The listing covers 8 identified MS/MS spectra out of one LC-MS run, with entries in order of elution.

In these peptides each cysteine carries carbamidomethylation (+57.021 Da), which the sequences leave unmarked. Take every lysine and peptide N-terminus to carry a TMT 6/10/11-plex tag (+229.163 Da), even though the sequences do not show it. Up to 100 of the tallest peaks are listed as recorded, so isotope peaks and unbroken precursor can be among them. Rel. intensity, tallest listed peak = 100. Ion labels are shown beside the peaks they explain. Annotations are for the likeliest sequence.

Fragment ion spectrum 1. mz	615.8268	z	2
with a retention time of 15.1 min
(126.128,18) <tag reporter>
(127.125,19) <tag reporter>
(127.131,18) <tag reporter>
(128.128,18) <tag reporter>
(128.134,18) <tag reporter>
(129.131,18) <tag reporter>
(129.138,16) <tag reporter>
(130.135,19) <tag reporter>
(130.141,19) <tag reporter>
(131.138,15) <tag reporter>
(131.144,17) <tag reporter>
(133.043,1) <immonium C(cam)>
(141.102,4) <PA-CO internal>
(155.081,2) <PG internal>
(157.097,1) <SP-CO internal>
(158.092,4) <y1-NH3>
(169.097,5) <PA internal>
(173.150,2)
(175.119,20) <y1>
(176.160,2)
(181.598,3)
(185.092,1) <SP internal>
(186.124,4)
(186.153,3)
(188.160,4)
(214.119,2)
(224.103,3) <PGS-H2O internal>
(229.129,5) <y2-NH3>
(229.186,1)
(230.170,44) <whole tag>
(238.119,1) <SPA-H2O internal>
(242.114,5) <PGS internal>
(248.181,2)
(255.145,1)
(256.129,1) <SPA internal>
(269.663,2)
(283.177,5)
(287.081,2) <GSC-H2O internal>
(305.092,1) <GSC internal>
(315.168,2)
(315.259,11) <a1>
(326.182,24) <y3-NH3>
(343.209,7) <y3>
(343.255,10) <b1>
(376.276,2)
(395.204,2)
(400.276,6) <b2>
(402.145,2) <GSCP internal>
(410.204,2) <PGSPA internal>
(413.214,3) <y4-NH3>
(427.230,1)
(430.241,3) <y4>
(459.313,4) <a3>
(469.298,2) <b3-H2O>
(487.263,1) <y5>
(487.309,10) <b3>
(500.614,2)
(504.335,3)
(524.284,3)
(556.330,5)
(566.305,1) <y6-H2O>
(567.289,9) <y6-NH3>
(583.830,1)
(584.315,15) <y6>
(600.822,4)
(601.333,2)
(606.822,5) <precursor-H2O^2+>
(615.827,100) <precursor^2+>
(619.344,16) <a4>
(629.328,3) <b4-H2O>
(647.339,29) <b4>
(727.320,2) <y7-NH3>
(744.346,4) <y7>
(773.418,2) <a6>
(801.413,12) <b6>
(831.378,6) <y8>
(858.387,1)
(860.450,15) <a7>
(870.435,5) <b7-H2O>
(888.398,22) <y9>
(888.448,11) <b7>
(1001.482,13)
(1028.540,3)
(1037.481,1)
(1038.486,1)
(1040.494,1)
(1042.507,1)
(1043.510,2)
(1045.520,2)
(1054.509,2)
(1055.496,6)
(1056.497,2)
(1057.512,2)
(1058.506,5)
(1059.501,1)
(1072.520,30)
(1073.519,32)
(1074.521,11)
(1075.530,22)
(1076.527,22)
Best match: LGSCPGSPAR
Reliability: high
Modified residues: only the fixed ones
Intensity explained: 75%
Species: Rattus norvegicus

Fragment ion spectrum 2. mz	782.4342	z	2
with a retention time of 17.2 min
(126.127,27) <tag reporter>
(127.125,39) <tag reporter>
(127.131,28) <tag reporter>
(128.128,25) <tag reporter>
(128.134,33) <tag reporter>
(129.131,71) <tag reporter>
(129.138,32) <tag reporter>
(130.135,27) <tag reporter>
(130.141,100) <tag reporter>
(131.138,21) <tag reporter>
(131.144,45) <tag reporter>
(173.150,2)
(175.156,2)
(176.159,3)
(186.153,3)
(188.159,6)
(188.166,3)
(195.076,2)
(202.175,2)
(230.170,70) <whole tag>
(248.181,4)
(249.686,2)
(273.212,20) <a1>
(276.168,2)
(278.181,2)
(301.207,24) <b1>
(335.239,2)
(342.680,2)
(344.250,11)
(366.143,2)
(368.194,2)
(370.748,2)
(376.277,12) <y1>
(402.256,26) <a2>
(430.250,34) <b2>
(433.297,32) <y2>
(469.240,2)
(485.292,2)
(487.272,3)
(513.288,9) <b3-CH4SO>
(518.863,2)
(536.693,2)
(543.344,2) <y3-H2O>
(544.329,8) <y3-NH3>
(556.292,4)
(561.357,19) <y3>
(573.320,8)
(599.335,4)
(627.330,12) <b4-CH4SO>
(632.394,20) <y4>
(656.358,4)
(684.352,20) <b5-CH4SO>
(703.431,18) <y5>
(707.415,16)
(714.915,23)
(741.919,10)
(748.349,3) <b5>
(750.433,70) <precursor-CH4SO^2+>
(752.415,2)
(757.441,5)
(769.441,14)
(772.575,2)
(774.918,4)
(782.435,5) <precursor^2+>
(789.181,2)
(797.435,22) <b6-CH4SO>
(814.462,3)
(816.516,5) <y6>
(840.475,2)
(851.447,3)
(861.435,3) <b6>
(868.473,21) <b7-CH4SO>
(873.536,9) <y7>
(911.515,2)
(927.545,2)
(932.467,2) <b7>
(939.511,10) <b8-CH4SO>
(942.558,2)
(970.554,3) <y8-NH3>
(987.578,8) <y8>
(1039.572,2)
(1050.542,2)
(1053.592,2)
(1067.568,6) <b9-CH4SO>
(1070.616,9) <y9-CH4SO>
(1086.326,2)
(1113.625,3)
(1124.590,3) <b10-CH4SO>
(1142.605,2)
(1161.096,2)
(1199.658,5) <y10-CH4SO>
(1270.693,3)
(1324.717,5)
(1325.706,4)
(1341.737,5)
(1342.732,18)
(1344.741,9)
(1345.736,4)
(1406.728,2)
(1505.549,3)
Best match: AEM(ox)NGLAAQGK
Reliability: high
Modified residues: oxidation on M3
Intensity explained: 80%
Species: Rattus norvegicus

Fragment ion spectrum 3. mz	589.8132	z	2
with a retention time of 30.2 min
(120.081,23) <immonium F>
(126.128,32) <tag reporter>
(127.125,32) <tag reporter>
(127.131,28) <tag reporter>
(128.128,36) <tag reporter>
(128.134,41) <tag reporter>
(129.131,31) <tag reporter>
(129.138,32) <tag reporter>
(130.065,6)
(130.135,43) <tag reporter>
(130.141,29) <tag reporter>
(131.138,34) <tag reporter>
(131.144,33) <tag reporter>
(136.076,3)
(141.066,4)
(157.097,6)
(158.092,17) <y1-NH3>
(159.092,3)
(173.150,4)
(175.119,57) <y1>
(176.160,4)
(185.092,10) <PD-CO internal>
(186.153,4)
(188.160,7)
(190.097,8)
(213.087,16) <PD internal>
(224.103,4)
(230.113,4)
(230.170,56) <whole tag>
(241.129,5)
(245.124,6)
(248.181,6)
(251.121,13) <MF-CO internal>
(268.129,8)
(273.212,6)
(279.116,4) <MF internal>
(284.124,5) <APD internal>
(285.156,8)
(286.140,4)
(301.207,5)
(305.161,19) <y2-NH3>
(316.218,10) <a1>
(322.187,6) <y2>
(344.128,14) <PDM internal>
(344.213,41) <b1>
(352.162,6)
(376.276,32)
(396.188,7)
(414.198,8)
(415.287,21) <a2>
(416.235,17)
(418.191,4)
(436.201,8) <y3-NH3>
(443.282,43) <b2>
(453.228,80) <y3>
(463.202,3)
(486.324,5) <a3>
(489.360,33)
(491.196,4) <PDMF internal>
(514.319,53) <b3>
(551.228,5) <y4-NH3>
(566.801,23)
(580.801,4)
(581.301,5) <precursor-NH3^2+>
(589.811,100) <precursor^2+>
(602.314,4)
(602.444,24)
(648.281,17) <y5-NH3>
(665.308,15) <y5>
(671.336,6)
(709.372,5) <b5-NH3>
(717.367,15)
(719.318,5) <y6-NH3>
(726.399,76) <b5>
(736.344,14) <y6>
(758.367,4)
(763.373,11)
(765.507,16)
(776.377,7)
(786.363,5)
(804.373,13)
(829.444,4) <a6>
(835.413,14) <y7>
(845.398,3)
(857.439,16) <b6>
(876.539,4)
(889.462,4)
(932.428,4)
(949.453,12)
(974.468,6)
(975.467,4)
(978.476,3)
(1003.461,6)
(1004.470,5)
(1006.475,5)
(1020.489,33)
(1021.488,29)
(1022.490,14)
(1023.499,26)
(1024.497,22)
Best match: NVAPDMFR
Reliability: high
Modified residues: only the fixed ones
Intensity explained: 69%
Species: Rattus norvegicus

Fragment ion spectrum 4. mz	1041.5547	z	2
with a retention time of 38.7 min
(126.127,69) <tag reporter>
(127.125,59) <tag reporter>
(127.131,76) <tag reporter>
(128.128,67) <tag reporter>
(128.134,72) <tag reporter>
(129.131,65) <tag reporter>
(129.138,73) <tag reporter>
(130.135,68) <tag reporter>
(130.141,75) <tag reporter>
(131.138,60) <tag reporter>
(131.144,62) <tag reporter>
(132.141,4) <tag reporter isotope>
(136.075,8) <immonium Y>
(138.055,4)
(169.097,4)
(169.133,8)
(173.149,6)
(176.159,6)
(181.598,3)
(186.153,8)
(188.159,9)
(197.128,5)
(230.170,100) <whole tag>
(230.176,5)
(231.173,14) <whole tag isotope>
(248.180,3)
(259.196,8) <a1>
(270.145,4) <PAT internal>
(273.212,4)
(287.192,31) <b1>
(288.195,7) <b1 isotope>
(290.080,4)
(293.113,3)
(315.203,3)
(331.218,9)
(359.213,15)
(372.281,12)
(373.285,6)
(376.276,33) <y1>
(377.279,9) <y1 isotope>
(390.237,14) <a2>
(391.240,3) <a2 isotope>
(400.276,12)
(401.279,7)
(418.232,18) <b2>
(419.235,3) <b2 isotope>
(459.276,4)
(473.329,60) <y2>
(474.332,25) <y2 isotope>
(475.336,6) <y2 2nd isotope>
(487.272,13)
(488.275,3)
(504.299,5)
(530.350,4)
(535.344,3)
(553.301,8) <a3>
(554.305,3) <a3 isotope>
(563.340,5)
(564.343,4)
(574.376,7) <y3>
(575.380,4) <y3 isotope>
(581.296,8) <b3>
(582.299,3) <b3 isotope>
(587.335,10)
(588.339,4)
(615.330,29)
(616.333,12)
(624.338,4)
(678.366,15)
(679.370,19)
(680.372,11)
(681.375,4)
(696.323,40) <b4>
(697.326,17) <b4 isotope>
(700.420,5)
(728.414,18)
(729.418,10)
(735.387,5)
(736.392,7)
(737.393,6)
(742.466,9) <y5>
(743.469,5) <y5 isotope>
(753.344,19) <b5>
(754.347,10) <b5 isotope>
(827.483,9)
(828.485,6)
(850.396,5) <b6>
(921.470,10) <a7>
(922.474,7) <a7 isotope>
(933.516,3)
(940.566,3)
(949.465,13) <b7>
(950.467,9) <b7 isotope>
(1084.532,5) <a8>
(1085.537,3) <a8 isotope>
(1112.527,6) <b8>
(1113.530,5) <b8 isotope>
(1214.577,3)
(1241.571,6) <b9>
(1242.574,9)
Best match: GMYDGPVYEVPATPK
Reliability: high
Modified residues: only the fixed ones
Intensity explained: 78%
Species: Rattus norvegicus

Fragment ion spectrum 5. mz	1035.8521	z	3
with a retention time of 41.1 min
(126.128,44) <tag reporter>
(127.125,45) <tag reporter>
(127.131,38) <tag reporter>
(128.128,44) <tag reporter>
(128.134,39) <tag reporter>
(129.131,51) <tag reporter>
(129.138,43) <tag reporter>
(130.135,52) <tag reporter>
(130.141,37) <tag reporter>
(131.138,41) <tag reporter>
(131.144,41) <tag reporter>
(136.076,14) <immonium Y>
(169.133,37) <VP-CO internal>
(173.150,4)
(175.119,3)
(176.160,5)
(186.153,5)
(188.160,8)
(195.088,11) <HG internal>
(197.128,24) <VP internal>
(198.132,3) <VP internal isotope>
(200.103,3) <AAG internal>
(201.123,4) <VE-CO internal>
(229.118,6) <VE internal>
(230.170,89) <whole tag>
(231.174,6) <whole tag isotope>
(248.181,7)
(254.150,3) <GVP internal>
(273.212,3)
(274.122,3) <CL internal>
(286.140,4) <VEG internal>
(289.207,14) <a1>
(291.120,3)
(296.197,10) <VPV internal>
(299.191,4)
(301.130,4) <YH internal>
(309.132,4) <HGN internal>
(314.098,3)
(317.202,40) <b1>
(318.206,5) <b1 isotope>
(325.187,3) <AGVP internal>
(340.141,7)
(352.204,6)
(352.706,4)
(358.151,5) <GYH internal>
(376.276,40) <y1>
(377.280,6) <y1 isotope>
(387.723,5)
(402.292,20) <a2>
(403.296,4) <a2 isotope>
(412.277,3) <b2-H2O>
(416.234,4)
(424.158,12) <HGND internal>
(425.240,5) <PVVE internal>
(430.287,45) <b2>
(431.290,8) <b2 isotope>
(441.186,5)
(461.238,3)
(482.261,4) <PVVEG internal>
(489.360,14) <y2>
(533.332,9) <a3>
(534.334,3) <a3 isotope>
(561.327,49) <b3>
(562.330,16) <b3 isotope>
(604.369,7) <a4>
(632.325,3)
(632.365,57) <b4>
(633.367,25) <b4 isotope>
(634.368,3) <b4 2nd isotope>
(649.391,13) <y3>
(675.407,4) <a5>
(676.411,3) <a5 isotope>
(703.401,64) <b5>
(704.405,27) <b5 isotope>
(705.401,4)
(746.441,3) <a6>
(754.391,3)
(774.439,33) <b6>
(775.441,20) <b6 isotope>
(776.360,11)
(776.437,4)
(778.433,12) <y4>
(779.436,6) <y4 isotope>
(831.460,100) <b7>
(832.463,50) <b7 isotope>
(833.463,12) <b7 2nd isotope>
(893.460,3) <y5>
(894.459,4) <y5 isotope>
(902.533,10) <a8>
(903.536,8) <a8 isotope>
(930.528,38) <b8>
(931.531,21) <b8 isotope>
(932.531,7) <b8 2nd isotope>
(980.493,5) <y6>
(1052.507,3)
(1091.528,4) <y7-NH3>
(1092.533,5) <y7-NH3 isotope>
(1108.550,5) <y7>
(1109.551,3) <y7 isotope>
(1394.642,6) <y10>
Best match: SIMAAAGVPVVEGYHGNDQSDECLK
Reliability: high
Modified residues: only the fixed ones
Intensity explained: 94%
Species: Rattus norvegicus

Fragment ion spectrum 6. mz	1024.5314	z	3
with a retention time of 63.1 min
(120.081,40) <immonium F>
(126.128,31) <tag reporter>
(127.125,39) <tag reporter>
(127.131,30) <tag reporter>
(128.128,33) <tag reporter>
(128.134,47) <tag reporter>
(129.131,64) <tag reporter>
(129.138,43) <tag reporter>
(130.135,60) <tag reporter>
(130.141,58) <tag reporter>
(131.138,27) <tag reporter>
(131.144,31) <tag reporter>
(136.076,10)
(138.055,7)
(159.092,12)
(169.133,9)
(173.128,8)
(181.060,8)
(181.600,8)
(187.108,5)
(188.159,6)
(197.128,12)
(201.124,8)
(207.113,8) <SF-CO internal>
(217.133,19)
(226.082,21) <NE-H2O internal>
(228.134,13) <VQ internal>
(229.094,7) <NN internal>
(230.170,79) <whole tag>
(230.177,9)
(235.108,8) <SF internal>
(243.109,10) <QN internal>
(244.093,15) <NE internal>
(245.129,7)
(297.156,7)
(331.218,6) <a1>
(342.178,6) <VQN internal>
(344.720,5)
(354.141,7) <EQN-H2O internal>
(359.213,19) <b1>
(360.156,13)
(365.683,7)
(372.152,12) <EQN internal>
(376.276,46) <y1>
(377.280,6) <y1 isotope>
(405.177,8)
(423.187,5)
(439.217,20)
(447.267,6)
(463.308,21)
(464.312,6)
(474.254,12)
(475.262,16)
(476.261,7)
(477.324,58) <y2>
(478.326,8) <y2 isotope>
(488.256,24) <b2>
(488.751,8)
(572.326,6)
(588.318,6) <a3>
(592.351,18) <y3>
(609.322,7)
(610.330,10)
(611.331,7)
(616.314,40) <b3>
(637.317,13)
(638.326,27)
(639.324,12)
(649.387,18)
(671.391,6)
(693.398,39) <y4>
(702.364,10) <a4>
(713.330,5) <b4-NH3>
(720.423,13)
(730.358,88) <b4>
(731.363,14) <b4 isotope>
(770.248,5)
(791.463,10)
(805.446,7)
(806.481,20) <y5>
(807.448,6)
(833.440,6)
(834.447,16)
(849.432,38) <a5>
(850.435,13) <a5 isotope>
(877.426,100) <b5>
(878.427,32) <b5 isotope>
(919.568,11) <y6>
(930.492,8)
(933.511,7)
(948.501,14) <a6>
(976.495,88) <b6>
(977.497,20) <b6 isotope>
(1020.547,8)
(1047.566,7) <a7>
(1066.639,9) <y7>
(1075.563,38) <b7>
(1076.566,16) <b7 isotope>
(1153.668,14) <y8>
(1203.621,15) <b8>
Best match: EEQNFVVQNEINNMSFLITDTK
Reliability: high
Modified residues: only the fixed ones
Intensity explained: 77%
Species: Rattus norvegicus

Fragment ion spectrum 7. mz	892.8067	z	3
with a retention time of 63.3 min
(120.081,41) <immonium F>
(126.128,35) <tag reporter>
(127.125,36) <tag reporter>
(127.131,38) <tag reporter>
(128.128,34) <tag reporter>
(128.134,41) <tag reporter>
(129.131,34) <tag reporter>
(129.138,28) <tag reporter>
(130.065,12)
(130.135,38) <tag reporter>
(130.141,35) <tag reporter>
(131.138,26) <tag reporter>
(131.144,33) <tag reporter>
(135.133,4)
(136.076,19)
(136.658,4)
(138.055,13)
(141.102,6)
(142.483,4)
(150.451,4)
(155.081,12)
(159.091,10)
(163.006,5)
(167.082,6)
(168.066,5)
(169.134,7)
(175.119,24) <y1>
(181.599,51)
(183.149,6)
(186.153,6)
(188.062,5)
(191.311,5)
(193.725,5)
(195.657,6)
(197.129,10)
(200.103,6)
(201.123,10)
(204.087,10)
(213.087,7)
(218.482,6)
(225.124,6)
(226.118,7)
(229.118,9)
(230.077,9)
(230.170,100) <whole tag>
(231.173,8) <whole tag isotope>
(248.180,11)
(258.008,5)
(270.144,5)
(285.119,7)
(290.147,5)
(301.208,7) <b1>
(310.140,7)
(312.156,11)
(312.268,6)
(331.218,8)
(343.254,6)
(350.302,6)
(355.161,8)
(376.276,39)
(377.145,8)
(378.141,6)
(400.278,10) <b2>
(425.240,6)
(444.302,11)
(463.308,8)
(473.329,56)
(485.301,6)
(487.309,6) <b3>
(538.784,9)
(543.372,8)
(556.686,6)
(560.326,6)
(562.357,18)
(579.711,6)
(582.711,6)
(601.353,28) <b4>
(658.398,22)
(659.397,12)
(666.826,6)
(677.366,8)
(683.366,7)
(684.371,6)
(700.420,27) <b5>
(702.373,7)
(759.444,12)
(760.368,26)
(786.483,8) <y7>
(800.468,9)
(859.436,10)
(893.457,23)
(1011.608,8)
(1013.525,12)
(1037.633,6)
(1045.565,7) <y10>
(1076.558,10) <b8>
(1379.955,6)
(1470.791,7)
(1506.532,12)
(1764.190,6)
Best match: AVSNVFNDVVELDSGDGNITLLR
Reliability: fairly high
Modified residues: only the fixed ones
Intensity explained: 46%

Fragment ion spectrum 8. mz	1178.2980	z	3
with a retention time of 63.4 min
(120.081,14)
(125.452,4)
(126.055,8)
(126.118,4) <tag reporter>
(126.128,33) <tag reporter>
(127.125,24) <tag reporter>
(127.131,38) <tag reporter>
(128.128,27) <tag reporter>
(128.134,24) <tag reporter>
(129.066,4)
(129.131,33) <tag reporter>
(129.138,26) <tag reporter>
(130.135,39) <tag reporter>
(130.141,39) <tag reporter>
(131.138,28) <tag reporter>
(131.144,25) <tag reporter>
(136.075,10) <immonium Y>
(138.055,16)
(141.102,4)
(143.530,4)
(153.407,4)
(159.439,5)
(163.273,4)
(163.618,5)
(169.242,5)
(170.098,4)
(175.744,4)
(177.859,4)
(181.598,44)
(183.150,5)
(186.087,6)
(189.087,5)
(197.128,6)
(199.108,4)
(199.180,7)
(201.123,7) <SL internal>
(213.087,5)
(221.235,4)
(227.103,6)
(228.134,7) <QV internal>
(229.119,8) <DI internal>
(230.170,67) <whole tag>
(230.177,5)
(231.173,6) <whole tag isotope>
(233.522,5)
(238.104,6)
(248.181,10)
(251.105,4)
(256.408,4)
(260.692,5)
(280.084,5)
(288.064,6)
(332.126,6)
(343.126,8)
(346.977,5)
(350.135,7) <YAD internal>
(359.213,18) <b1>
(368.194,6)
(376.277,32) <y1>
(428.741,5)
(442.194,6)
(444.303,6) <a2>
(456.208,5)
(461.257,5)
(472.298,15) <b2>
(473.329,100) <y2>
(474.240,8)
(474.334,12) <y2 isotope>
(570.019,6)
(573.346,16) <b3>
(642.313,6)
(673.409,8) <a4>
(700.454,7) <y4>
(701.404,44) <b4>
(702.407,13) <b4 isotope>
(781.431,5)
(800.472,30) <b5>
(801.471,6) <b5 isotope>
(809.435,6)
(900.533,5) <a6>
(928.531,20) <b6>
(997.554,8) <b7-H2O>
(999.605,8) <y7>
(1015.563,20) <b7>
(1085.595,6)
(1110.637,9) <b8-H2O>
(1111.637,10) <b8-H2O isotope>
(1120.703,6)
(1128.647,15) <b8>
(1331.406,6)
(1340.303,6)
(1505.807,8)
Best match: EITQVQSLIQDTNDINDITYADLNLPK
Reliability: fairly high
Modified residues: only the fixed ones
Intensity explained: 71%
Species: Rattus norvegicus

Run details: The biological material was derived from Rattus norvegicus. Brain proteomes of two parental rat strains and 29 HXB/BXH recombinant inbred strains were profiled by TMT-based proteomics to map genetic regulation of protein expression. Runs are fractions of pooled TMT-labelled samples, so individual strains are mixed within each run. Recorded for this sample: material: whole brain. Proteins were proteolysed with trypsin. The mass spectrometer used was Orbitrap Fusion, with HCD as the fragmentation method.